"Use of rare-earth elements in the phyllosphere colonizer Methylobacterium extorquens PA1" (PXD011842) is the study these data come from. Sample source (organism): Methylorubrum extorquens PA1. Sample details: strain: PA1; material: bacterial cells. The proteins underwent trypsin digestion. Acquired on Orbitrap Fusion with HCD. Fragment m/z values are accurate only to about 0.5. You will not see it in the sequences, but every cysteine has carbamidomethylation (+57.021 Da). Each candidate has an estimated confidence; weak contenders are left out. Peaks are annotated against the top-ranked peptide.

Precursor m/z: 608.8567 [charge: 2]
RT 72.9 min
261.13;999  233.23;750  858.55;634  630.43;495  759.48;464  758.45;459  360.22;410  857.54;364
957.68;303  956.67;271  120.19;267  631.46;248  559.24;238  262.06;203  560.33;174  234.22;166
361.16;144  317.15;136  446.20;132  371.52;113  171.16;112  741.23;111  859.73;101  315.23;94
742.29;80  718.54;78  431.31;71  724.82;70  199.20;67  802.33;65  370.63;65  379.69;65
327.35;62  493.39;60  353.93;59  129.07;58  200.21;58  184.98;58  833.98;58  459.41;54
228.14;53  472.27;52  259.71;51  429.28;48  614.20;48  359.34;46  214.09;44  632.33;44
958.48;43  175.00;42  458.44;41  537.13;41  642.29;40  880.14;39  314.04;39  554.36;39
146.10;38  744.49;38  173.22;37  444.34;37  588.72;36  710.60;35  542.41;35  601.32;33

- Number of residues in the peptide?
  Residue count: 11.

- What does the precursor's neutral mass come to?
  Using (m/z − 1.00728) × 2, the mass is 1215.699 Da.

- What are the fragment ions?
  y1 (175.00) | y3 (317.15) | y4 (446.20) | y5 (559.24) | y6 (630.43) | y7 (758.45) | y7++ (379.69) | y8 (857.54) | y9 (956.67) | b2 (261.13) | b3 (360.22) | b4 (459.41) | y2-H2O (228.14) | a2 (233.23) | a4 (431.31) | b3 iso1 (361.16) | y6 iso1 (631.46)

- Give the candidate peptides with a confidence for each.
  FLVVQALEAAR
Chance of being right: 0.99